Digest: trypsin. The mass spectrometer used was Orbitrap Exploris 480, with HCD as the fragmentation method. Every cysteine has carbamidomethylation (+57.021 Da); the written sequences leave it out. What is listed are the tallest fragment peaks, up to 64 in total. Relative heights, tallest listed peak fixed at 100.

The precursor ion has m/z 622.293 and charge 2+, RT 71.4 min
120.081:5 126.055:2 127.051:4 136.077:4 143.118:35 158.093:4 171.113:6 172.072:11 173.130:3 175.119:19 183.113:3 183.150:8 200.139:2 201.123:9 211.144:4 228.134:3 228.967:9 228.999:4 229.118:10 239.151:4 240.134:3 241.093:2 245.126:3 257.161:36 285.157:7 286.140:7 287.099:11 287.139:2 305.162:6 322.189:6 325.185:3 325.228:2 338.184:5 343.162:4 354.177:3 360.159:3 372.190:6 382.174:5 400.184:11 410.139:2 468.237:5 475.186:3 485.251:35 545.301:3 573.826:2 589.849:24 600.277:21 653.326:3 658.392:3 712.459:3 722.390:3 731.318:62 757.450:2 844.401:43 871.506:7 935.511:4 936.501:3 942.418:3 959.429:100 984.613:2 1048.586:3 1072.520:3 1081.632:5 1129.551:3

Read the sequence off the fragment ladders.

The precursor has m/z 622.293 and charge 2+, which gives a neutral mass of 1242.571 Da.

y series, C-terminal residue first, counted from water plus a proton (19.018):
y1 175.119: +156.101 = R
y2 322.189: +147.070 = F
y3 485.251: +163.062 = Y
y4 600.277: +115.026 = D
y5 731.318: +131.041 = M
y6 844.401: +113.083 = L/I
y7 959.429: +115.028 = D
y8 1072.520: +113.091 = L/I
y9 1129.551: +57.031 = G
Last y ion to whole peptide (MH+): 114.03 = maybe N, or G + G

b ladder from the N-terminus, baseline proton = 1.007:
b? 172.072: +171.065 = a gap, perhaps G + N
b? 285.157: +113.085 = L/I
b? 400.184: +115.027 = D

That gives [gap 114.03]GLDLMDYFR; these steps do not settle the rest. L = Leu or Ile.

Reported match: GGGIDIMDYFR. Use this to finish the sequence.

GG accounts for the 114.03 gap (calc. 114.043).
Its calculated mass is 1242.570 Da, and the precursor gives 1242.571.

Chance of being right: 0.99
Peak assignments: 959.429: y7, 731.318: y5, 844.401: y6, 257.161: a4, 485.251: y3, 143.118: GI-CO internal, 600.277: y4, 175.119: y1, 400.184: b5, 172.072: b3, 229.118: ID internal, 201.123: ID-CO internal, 286.140: GID internal, 285.157: b4, 305.162: y2-NH3, 322.189: y2, 372.190: a5, 171.113: GI internal, 382.174: b5-H2O, 120.081: Imm-F, 158.093: y1-NH3, 343.162: GGID internal, 136.077: Imm-Y, 1129.551: y9, 1072.520: y8, 228.134: GGI internal, 360.159: DIM internal, 475.186: DIMD internal, 410.139: MDY internal